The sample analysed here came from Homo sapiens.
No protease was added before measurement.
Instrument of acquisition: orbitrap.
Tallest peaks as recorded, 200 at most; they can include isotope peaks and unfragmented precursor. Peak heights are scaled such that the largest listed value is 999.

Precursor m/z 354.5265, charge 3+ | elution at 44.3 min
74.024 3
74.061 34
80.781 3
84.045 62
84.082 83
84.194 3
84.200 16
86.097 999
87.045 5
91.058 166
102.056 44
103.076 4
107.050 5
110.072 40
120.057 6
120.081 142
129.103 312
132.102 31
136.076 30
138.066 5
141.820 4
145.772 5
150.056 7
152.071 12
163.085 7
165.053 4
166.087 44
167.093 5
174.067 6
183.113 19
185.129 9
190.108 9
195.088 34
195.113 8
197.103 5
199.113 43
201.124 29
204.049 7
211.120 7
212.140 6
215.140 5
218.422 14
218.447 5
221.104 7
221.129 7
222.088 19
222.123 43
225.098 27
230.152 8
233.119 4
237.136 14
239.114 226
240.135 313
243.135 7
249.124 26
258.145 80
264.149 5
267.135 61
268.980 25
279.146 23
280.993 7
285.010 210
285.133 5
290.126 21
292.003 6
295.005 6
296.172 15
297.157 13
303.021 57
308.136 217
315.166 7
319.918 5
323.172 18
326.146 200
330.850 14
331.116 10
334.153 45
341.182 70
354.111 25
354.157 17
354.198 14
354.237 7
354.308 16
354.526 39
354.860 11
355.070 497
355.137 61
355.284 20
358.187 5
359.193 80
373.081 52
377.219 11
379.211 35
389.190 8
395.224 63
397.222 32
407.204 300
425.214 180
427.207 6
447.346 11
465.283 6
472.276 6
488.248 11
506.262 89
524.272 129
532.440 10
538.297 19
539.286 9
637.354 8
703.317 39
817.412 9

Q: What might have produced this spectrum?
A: {"THSVIEKTF": 0.99}

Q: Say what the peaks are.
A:
m/z 74.061: a1
m/z 84.045: immonium E-18
m/z 84.082: immonium K-17
m/z 86.097: immonium L/I
m/z 102.056: immonium E
m/z 110.072: immonium H
m/z 120.081: immonium F
m/z 166.087: y1
m/z 197.103: int. HS-28
m/z 211.120: a2
m/z 212.140: int. KT-18
m/z 215.140: int. IE-28
m/z 221.104: b2-18
m/z 225.098: int. HS
m/z 230.152: int. KT
m/z 239.114: b2
m/z 240.135: int. EK-18
m/z 243.135: int. IE
m/z 249.124: y2-18
m/z 258.145: int. EK
m/z 267.135: y2
m/z 308.136: b3-18
m/z 326.146: b3
m/z 341.182: int. EKT-18
m/z 354.526: p^3
m/z 354.860: p^3 M+1
m/z 359.193: int. EKT
m/z 377.219: y3-18
m/z 397.222: a4
m/z 407.204: b4-18
m/z 425.214: b4
m/z 472.276: int. IEKT
m/z 506.262: y4-18
m/z 524.272: y4
m/z 538.297: b5
m/z 637.354: y5

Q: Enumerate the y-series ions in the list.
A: y1, y2, y4 and y5.

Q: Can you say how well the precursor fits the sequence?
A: Compared with the calculated m/z (354.5257), the error amounts to +2.2 ppm.

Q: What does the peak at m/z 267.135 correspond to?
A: The peak at m/z 267.135 comes from y2, that is, the last 2 residues (TF), charge 1+.